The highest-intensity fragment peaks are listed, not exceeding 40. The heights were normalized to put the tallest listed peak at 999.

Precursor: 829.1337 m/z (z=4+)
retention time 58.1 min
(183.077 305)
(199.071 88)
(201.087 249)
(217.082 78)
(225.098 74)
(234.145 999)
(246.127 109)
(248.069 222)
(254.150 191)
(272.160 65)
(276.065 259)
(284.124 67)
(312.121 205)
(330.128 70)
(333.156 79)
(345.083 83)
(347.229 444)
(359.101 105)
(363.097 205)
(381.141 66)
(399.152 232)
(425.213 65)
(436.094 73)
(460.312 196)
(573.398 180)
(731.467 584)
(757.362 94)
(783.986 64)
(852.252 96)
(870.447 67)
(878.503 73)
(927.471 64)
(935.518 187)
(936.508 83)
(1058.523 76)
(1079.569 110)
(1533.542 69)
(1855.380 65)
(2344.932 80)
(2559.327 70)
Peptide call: EAESC(+57.02)DC(+57.02)LQGFQLSHSLGGGTGSGM(+15.99)GTLLISK [90%]
Precursor error: -0.1 ppm; Intensity explained: 83%; Backbone bonds with an ion: 11 of 31; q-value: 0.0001; Order taken from the database: E1-A2, S4-C7, L8-T21, G22-S23, G26-T27, S31-K32
Ions assigned:
* 234.15 = y2
* 347.23 = y3
* 460.31 = y4
* 573.40 = y5
* 731.47 = y7
* 878.50 = y8
* 935.52 = y9
* 1079.57 = y11
* 201.09 = b2
* 330.13 = b3
* 852.25 = b7
* 183.08 = b2-H2O
* 312.12 = b3-H2O
* 399.15 = b4-H2O
* 199.07 = int. ES-H2O
* 217.08 = int. ES
* 225.10 = int. SH
* 248.07 = int. SC(+57.02)
* 254.15 = int. GTL-H2O
* 272.16 = int. GTL
* 276.07 = int. C(+57.02)D
* 333.16 = int. QGF
* 345.08 = int. SC(+57.02)D-H2O
* 363.10 = int. SC(+57.02)D
* 425.21 = int. LSHS
* 436.09 = int. C(+57.02)DC(+57.02)

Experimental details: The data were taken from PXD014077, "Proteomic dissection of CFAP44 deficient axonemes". The sample derives from Leishmania mexicana MHOM/GT/2001/U1103. Sample details: strain: MHOM/GT/2001/U1103 Cas9 T7; material: flagellar skeletons (axonemes) of promastigotes; genotype: parental (Cas9 T7); extract: detergent- and salt-insoluble flagellar skeleton fraction. The protein sample was treated with trypsin for digestion. Recorded with HCD fragmentation (instrument: Q Exactive).